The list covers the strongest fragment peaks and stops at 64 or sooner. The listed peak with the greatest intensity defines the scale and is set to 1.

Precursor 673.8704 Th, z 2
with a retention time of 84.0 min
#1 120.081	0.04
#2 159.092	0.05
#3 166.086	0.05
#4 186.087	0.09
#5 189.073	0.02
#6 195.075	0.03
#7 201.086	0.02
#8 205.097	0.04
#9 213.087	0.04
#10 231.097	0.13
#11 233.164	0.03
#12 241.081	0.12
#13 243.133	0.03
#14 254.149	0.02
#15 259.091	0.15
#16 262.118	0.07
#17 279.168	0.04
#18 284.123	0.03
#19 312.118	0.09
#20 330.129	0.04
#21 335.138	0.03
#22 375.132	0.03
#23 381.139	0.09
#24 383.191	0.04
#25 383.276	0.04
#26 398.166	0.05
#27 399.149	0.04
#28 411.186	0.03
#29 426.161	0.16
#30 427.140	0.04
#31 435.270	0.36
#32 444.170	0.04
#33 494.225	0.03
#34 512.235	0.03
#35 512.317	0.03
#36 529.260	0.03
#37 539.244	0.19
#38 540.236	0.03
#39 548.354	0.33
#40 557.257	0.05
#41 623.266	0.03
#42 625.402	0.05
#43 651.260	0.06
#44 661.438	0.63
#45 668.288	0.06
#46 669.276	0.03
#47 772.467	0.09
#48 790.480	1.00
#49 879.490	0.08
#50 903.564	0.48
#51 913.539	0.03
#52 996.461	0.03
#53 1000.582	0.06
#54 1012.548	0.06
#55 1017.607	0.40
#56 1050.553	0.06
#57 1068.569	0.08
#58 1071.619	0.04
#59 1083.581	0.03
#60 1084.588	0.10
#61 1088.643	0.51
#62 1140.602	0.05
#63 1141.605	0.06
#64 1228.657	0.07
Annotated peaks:
Imm-F	120.081
y(1)	166.086
AN internal	186.087
EA internal	201.086
a(2)	231.097
b(2)-H2O	241.081
LE internal	243.133
b(2)	259.091
y(2)	279.168
b(3)-H2O	312.118
b(3)	330.129
LIR internal	383.276
b(4)-H2O	426.161
y(3)	435.270
b(4)	444.170
ELIR internal	512.317
a(5)	529.260
b(5)-H2O	539.244
y(4)	548.354
b(5)	557.257
y(5)	661.438
b(6)-H2O	668.288
b(6)-NH3	669.276
y(6)-H2O	772.467
y(6)	790.480
y(7)	903.564
y(8)-NH3	1000.582
y(8)	1017.607
b(9)-H2O	1050.553
b(9)	1068.569
y(9)-NH3	1071.619
y(9)	1088.643
ID: EEANLELIRLF
Reliability: 99%
Molecular formula: C61H99N15O19 | Bond coverage: 9 of 10 | Protein: NF-kappa-B inhibitor zeta (NFKBIZ, Q9BYH8) | Taxon: Homo sapiens | Stretches of unproven order: none

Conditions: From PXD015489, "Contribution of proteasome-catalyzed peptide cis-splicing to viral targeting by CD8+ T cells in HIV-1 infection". The sample comes from Homo sapiens. Cells lysed, HLA-I complexes immunoprecipitated with W6/32, peptides acid-eluted, RP-HPLC fractionated (odd/even pools without beta2-microglobulin), label-free LC-MS/MS on Orbitrap Fusion Lumos with de novo sequencing. Conditions of this sample: strain: C8166; material: T cell line cells; treatment: uninfected; extract: HLA class I-bound peptides (W6/32 immunoprecipitation). Keep in mind that nobody digested this sample with a protease before measuring it. Instrument of acquisition: Orbitrap Fusion Lumos.